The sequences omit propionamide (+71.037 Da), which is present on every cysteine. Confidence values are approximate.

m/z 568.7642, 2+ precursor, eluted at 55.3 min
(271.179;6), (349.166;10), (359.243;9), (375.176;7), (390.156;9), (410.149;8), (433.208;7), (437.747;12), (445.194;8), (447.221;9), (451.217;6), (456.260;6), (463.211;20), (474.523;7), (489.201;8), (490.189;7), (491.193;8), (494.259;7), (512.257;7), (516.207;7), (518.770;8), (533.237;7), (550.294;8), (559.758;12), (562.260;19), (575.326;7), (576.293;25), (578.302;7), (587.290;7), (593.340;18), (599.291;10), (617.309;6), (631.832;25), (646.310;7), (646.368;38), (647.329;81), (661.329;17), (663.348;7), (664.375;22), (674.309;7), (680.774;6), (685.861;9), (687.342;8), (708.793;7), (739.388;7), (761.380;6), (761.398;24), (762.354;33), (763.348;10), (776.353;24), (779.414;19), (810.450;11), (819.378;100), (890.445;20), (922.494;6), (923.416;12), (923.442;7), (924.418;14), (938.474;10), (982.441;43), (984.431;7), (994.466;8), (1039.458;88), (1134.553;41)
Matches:
1. PGYGDAINCR (99%)
Formula: C47H73N15O16S
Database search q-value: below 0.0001
From protein: Septin-2 (SEPTIN2, Q15019)
Protein's organism: Homo sapiens
Neutral mass: 1135.514 Da
Cleavage: one end was not made by the enzyme
Order not fixed by the main ion series: C9-R10
Explained peaks: y2 349.17; y3 463.21; y4 576.29; y5 647.33; y6 762.35; y7 819.38; y8 982.44; y9 1039.46; b5 490.19; b7 674.31; y3-H2O 445.19; p-H2O(2+) 559.76

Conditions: This one is from Homo sapiens. Proteolysis was carried out with trypsin. Mass spectrometer: timsTOF Pro.